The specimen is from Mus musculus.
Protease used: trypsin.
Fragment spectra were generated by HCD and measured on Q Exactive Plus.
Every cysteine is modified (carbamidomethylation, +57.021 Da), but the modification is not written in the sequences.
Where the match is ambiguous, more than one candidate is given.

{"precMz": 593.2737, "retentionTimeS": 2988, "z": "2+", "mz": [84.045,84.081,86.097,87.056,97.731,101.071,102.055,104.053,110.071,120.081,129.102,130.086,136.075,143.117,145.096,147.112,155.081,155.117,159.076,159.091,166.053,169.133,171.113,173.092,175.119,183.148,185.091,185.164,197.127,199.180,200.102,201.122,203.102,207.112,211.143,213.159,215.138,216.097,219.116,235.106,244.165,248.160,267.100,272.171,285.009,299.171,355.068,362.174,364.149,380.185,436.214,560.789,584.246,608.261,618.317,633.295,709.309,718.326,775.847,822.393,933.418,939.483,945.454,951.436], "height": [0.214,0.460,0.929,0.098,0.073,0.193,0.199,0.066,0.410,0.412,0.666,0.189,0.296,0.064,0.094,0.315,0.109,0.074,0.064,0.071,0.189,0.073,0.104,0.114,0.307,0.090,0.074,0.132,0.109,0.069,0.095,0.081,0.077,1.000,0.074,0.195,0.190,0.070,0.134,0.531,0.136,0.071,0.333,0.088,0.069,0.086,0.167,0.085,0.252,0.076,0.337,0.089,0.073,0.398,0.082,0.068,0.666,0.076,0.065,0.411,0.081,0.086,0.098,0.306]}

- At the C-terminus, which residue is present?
  R (arginine).

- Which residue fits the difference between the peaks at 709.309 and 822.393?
  With a residue mass of 113.084, leucine or isoleucine (L/I) matches the gap of 113.084.

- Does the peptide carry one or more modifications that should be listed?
  Negative.

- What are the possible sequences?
  SFELTGDSSSR, high

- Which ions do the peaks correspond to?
  m/z 207.11: a_2
m/z 86.10: immonium L/I
m/z 709.31: y_7
m/z 235.11: b_2
m/z 120.08: immonium F
m/z 822.39: y_8
m/z 608.26: y_6
m/z 436.21: y_4
m/z 175.12: y_1
m/z 951.44: y_9
m/z 364.15: b_3
m/z 84.05: immonium E-H2O
m/z 102.06: immonium E
m/z 215.14: int(LT)
m/z 197.13: int(LT-H2O)
m/z 933.42: y_9-H2O
m/z 159.08: int(TG)

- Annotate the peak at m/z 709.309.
  Ion y_7 is the peak at m/z 709.309: the last 7 residues (TGDSSSR), charge 1+.